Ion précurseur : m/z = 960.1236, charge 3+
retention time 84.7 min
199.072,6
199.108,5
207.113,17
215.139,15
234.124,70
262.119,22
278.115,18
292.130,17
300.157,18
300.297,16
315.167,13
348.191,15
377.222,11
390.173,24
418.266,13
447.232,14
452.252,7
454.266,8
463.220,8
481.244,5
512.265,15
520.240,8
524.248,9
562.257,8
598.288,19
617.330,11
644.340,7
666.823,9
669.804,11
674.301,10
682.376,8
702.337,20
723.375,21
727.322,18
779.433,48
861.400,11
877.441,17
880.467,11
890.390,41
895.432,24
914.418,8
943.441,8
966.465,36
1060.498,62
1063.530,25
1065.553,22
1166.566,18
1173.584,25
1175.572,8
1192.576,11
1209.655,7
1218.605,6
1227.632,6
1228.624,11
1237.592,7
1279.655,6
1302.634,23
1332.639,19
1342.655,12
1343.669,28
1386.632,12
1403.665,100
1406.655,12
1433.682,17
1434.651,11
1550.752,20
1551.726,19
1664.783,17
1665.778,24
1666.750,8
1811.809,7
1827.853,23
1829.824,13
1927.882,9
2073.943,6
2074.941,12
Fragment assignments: [(877.441, "y7"), (1063.530, "y8"), (1192.576, "y9"), (1403.665, "y11"), (702.337, "y11++"), (1550.752, "y12"), (1664.783, "y13"), (1827.853, "y14"), (914.418, "y14++"), (2073.943, "y16"), (262.119, "b2"), (390.173, "b3"), (1386.632, "y11-NH3"), (674.301, "b6-H2O"), (234.124, "a2"), (315.167, "int NSI"), (524.248, "int FVYN"), (1665.778, "y13 isotope"), (2074.941, "y16 isotope")]
First choice: NFQTNSIFVYNFPNEWMENDIKK (prob. 90%)
Calculated mass: 2877.3432 Da
Explained intensity: 34%
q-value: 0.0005
Protein's organism: Plasmodium falciparum
Measured neutral mass: 2877.349 Da
Order not shown by the fragments: N1-F2, T4-I7, F8-V9, P13-N14, M17-K23
Another precursor seems to contribute: YAGIDIEKGDVGNIMELGIYESYNSK, 3+, precursor 960.13. Ions: b3 292.130, y3 348.191, b5 520.240, y5 598.288, y7 890.390, y9 1060.498, y10 1173.584, b12 1218.605, b13 1332.639

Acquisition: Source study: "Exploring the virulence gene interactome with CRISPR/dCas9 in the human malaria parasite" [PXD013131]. Taxon: Plasmodium falciparum 3D7. Recorded for this sample: strain: 3D7. Proteolytic enzyme: trypsin. Instrument = Q Exactive HF-X; fragmentation = HCD.